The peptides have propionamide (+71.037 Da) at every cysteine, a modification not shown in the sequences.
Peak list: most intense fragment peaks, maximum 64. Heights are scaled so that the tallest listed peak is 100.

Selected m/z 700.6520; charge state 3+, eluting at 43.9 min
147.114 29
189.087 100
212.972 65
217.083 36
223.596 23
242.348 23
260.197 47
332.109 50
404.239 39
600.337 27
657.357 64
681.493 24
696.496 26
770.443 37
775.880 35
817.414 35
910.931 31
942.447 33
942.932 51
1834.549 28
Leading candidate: SEDAM[Oxidation]TGDTDKYLGPQDLK [good]
Molecular formula: C87H138N22O36S; Calculated mass: 2098.9365 Da; Explained intensity: 57%; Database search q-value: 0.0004; Source protein: Ankyrin 3 (ANK3, A0AAA9TXH1); Residues: 863-881; Taxon: Bos taurus
Peak assignments: 147.114 -> y1+ | 189.087 -> a2+ | 217.083 -> b2+ | 260.197 -> y2+ | 332.109 -> b3+ | 600.337 -> y5+ | 657.357 -> y6+ | 770.443 -> y7+ | 775.880 -> y14++ | 942.447 -> y17++

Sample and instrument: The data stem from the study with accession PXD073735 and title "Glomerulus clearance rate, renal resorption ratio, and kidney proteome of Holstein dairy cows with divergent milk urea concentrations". The sample material stems from Bos taurus. Sample conditions: strain: German Holstein; material: kidney cortex and medulla; medium: total mixed ration, 15% crude protein. enzyme=trypsin. The instrument in this experiment was Q Exactive HF.